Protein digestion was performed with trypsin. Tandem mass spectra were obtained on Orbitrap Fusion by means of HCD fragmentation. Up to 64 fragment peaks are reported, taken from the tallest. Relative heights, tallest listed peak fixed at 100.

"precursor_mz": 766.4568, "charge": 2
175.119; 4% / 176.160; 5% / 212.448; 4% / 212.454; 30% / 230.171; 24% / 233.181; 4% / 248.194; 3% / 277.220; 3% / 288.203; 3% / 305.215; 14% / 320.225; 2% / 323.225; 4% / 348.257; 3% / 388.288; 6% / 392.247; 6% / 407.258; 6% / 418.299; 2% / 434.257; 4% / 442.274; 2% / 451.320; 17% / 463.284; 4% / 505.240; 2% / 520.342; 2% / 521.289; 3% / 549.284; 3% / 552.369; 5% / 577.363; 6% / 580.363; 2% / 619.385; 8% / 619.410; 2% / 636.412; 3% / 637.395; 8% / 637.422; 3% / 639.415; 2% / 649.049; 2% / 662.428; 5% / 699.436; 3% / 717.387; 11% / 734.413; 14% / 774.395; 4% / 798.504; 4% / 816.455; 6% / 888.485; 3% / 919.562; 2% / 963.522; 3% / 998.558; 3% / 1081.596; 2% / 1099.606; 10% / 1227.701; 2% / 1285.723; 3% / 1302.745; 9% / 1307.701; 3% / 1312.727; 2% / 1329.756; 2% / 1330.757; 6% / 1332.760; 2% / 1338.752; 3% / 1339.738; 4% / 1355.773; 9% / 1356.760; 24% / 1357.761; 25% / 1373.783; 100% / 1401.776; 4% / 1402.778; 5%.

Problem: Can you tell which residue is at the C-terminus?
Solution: Lysine (K).

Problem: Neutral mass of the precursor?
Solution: Subtract 1.00728 from the m/z and multiply the result by 2: 1530.899 Da.

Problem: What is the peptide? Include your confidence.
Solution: [+304.2071]-SARDVFTK[+304.2071]
Probability: 0.99

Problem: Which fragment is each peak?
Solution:
305.22 tag ion
392.25 b1
451.32 y1
463.28 b2
552.37 y2
619.39 b3
699.44 y3
717.39 b4-NH3
734.41 b4
798.50 y4
816.46 b5-NH3
963.52 b6-NH3
1081.60 b7

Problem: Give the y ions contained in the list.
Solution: y1, y2, y3 and y4.

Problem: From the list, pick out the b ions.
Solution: b1, b2, b3, b4 and b7.